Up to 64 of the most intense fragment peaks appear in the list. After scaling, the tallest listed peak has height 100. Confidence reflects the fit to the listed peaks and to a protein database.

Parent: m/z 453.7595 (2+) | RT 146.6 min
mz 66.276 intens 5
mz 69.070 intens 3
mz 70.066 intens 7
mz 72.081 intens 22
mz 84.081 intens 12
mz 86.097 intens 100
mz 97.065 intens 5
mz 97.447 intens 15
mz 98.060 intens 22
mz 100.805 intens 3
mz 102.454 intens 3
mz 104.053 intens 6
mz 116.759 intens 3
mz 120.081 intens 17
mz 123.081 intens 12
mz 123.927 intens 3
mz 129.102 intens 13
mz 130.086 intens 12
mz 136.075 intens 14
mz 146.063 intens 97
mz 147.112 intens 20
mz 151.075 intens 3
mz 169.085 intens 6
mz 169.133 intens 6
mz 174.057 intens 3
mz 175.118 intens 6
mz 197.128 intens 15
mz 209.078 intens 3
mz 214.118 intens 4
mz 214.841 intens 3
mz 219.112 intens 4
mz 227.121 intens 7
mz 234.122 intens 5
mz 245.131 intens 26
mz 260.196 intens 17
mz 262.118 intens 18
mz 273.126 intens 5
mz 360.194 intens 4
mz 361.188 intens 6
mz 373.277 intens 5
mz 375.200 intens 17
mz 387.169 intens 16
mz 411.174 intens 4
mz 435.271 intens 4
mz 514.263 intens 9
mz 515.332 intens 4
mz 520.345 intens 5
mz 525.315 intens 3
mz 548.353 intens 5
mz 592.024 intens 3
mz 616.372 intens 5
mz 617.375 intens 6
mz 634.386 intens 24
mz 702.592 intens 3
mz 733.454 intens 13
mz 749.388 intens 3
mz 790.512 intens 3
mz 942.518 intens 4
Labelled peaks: 72.081 is imm. V; 84.081 is imm. K-NH3; 86.097 is imm. L/I; 104.053 is imm. M; 120.081 is imm. F; 129.102 is y1-H2O; 130.086 is y1-NH3; 146.063 is a1; 147.112 is y1; 174.057 is b1; 214.118 is internal VN; 234.122 is internal NF-CO; 245.131 is a2; 260.196 is y2; 262.118 is internal NF; 273.126 is b2; 361.188 is internal VNF; 373.277 is y3; 375.200 is internal NFL; 387.169 is b3; 520.345 is y4; 617.375 is y5-NH3; 634.386 is y5; 733.454 is y6
Peptide candidates:
#1 [+26.0157]-M[+15.9949]VNFLLK	probable
Mods: an acetaldehyde adduct on the N-terminus and oxidation on M1; Monoisotopic mass: 905.5045 Da; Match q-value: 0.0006; Organism: Mus musculus

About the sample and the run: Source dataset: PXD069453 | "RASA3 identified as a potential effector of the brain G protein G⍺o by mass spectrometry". The specimen is from Mus musculus. Sample conditions: material: whole brain lysate immunoprecipitate; treatment: anti-Gαo IP, GTPγS; dose: 100 µM nucleotide; extract: gel plug in-gel tryptic digest. Protease used: trypsin. The instrument was Q Exactive Plus, and the fragmentation method was HCD.